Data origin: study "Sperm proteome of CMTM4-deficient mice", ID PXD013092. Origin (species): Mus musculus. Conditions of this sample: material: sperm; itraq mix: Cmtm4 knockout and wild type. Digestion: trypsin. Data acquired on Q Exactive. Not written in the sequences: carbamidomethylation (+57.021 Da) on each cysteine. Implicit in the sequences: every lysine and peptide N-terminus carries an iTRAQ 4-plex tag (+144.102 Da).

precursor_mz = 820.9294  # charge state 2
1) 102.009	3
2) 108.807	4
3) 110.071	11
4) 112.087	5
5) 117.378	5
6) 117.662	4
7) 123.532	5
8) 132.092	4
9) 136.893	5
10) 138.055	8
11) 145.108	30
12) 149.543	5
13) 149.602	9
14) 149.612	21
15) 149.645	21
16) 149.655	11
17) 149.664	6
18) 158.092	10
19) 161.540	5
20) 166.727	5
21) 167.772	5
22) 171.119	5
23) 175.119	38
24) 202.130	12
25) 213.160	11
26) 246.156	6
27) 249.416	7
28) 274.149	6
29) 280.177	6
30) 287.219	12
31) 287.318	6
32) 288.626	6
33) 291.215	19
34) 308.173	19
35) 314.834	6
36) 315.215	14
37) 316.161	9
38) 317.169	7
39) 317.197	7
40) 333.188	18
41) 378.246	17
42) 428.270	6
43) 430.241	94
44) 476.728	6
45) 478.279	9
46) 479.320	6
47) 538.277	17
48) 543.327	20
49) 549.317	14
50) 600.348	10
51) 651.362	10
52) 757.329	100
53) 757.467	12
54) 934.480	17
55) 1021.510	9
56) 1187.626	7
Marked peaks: 291.215: y1 | 378.246: y2 | 538.277: y3 | 651.362: y4 | 934.480: y7 | 1021.510: y8 | 308.173: b1 | 478.279: b3 | 549.317: b4 | 280.177: a1 | 145.108: cleaved tag
Putative peptide: YIGAASPGEICSK
ID confidence: very strong, 99%
Also possible: n/a
PTMs: only the fixed ones; Mass error: -2.5 ppm; Share of listed intensity explained: 22%; Cleavages seen: 9 of 12; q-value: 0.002; Protein: Disintegrin and metalloproteinase domain-containing protein 18 (Adam18, Q9R157); Protein positions: 279-291; Taxon: Mus musculus; Neutral mass: 1639.844 Da